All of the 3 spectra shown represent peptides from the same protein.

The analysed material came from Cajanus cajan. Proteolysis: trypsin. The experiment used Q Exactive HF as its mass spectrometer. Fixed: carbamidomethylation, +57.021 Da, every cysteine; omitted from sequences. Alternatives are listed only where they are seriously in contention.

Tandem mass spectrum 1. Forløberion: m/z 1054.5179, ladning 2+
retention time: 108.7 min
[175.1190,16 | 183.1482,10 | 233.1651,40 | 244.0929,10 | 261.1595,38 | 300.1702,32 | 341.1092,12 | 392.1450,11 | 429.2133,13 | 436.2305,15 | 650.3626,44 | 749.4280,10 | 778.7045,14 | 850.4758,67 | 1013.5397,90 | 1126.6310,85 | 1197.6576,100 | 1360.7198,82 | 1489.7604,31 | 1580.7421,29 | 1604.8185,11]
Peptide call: LFEDNEYALYTVTLFNR (99%)
Assigned peaks: 175.12 = y1, 233.17 = a2, 244.09 = internal NE, 261.16 = b2, 392.15 = internal FED, 436.23 = y3, 650.36 = y5, 749.43 = y6, 850.48 = y7, 1013.54 = y8, 1126.63 = y9, 1197.66 = y10, 1360.72 = y11, 1489.76 = y12

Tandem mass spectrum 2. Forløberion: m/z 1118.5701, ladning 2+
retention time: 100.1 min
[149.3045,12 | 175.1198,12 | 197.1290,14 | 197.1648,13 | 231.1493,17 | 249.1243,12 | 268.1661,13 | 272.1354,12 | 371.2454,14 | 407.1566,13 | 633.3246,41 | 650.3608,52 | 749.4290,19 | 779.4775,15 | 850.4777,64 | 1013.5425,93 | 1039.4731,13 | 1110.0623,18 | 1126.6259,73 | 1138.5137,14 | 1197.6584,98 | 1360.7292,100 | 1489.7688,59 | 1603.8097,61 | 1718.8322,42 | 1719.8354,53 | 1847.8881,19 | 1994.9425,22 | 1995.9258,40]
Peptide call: KLFEDNEYALYTVTLFNR (99%)
Assigned peaks: 175.12 = y1, 272.14 = y2-NH3, 371.25 = b3-H2O, 407.16 = internal NEY, 633.32 = b5, 650.36 = y5, 749.43 = y6, 850.48 = y7, 1013.54 = y8, 1039.47 = b8, 1110.06 = precursor-NH3(2+), 1126.63 = y9, 1197.66 = y10, 1360.73 = y11, 1489.77 = y12, 1603.81 = y13, 1718.83 = y14, 1719.84 = y14 13C, 1847.89 = y15, 1994.94 = y16

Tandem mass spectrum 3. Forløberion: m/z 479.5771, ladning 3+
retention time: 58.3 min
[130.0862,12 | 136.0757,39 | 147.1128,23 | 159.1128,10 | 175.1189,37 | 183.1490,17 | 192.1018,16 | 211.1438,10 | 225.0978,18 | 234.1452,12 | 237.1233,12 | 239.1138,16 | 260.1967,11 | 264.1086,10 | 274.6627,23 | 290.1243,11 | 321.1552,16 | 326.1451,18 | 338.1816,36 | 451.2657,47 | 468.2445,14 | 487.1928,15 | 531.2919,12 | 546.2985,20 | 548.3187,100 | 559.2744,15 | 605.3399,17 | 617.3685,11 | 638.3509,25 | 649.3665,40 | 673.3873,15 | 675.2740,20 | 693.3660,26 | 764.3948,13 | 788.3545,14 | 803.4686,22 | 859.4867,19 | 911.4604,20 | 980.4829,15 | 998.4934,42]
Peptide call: ISTHSFDTPLYR (99%)
Assigned peaks: 136.08 = immonium Y, 175.12 = y1, 183.15 = internal PL-CO, 211.14 = internal PL, 225.10 = internal HS, 239.11 = internal TH, 274.66 = y4(2+), 321.16 = y2-NH3, 326.15 = internal STH, 338.18 = y2, 451.27 = y3, 487.19 = internal HSFD, 531.29 = y4-NH3, 548.32 = y4, 559.27 = y9-H2O(2+), 649.37 = y5, 764.39 = y6, 788.35 = b7, 911.46 = y7, 980.48 = y8-H2O, 998.49 = y8

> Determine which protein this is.
V-type proton ATPase subunit C (KK1_018146, A0A151T947).

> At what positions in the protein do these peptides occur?
ISTHSFDTPLYR (27-38), KLFEDNEYALYTVTLFNR (214-231), LFEDNEYALYTVTLFNR (215-231).

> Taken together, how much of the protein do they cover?
They cover 30 of 377 residues (8%).